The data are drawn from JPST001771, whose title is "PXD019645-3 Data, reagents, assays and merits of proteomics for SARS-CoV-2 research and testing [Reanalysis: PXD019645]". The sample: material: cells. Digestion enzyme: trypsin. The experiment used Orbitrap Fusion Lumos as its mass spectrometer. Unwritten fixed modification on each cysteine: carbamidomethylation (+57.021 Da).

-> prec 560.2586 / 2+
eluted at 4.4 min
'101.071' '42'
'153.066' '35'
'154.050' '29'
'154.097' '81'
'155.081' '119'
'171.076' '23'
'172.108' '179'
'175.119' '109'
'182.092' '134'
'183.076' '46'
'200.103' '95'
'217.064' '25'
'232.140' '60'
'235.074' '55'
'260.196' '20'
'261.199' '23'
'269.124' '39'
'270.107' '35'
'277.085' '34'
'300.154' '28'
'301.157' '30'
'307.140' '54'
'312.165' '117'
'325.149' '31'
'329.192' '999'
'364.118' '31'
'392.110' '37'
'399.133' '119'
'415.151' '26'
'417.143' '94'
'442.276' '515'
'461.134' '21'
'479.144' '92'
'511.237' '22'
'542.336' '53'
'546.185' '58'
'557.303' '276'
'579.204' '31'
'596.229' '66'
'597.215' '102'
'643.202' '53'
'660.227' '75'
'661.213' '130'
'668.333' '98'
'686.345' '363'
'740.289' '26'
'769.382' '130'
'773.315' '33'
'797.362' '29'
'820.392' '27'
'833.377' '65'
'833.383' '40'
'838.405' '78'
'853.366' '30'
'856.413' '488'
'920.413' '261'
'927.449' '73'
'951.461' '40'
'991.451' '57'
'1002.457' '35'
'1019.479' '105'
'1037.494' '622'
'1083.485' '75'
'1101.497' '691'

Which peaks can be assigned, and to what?
y1: 175.119
y2: 232.140
y3: 329.192
y4: 442.276
y5: 557.303
y6: 686.345
y7: 833.383
y8: 920.413
y9: 991.451
b2: 200.103
y3-NH3: 312.165
y6-H2O: 668.333
y7-CH4SO: 769.382
y8-CH4SO: 856.413
y9-CH4SO: 927.449
b2-H2O: 182.092
b2-NH3: 183.076
b3-H2O: 269.124
b3-NH3: 270.107
b4-NH3: 417.143
b5-NH3: 546.185
b6-H2O: 660.227
b6-NH3: 661.213
b7-H2O: 773.315
a1: 101.071
a2: 172.108
int. PG: 155.081
int. SM(ox)-H2O: 217.064
int. SM(ox): 235.074
int. M(ox)E: 277.085
int. SM(ox)E: 364.118
int. M(ox)ED: 392.110
int. SM(ox)ED: 479.144

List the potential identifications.
QASM(ox)EDIPGR (confidence 0.99)

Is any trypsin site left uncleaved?
No, none.

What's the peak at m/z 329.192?
The ion y3 gives the peak at m/z 329.192; it corresponds to the last 3 residues (PGR), charge 1+.

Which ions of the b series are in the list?
b2.

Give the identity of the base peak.
Peak at m/z 329.192, assigned y3: the last 3 residues (PGR), charge 1+.